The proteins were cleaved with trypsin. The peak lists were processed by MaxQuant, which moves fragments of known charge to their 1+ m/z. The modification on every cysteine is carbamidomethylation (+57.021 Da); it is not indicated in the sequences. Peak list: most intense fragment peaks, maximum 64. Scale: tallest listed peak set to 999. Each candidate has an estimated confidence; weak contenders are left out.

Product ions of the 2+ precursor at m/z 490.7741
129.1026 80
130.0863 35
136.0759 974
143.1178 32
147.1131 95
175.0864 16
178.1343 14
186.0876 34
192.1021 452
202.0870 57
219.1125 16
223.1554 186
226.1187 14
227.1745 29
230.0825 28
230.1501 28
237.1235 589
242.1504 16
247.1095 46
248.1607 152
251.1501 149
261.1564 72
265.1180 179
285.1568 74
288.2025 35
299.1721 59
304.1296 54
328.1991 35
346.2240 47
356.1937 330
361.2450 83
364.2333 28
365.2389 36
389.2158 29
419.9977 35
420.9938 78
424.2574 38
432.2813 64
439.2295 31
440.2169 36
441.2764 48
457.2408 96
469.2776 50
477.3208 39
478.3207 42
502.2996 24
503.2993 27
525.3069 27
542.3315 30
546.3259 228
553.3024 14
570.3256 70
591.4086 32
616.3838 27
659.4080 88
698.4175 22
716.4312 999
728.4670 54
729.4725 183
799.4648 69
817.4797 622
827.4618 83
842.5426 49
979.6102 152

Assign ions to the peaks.
| m/z | ion |
|---|---|
| 129.10 | y1-H2O |
| 130.09 | y1-NH3 |
| 136.08 | immonium Y |
| 147.11 | y1 |
| 186.09 | internal NA |
| 230.15 | y2-H2O |
| 237.12 | a2 |
| 247.11 | b2-H2O |
| 248.16 | y2 |
| 265.12 | b2 |
| 285.16 | internal GIN |
| 299.17 | internal INA |
| 304.13 | b3-H2O |
| 356.19 | internal GINA |
| 361.25 | y3 |
| 432.28 | y4 |
| 546.33 | y5 |
| 659.41 | y6 |
| 698.42 | y7-H2O |
| 716.43 | y7 |
| 799.46 | y8-H2O |
| 817.48 | y8 |

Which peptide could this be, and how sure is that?
YTGINAITK (confidence 99%)

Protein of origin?
Actin-related protein 3 (LOC118266172, A0A0K2CU30, Spodoptera frugiperda), residues 256 to 264; the same sequence is also encoded elsewhere (other genes: 1).

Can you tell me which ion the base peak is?
The annotation at m/z 716.4312 is y7, which stands for the last 7 residues (GINAITK), charge 1+.

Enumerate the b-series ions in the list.
b2.